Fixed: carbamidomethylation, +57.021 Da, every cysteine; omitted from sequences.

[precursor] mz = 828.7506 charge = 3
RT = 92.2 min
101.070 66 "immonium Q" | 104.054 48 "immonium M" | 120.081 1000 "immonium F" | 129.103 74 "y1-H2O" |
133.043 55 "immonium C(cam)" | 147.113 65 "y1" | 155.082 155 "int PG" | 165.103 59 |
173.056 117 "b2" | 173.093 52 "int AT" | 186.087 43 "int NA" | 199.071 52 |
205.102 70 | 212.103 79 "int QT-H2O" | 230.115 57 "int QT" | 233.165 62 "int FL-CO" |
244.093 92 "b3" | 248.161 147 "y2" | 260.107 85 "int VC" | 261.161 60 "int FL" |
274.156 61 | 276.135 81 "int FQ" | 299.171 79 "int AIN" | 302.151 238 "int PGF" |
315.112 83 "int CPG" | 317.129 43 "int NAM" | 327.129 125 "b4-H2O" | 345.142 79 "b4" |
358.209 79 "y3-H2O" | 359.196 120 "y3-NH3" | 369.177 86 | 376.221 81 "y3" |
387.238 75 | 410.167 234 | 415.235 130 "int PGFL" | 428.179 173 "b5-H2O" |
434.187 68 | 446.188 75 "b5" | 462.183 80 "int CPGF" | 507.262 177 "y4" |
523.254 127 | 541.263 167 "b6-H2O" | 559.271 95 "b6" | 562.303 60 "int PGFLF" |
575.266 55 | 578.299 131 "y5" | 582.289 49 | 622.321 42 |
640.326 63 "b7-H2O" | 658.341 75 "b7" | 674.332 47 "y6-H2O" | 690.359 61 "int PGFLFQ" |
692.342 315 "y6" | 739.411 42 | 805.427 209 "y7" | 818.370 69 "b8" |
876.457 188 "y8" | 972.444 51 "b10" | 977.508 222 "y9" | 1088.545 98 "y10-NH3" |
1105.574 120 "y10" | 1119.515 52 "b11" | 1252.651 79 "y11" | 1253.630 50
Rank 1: N(+0.98)GATTIVCPGFLFQTAINAMQTK (0.99)
Modified residues: deamidation on N1 | Molecular formula: C109H174N28O34S2 | Calculated monoisotopic mass: 2483.2189 Da | Precursor mass error: +4.5 ppm | Cleavages seen: 20 of 22 | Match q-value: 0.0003 | From protein: BMP family ABC transporter substrate-binding protein (FUT82_12460, A0AAE6M7N3) | Location: 95-117 | Order not shown by the fragments: N1-G2, P9-G10

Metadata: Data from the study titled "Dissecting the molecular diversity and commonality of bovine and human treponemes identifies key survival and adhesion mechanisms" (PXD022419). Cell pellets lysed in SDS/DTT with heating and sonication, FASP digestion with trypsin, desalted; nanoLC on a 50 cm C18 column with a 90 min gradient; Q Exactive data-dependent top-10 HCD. Recorded for this sample: material: cell pellet. Protease used: trypsin. Recorded on Q Exactive.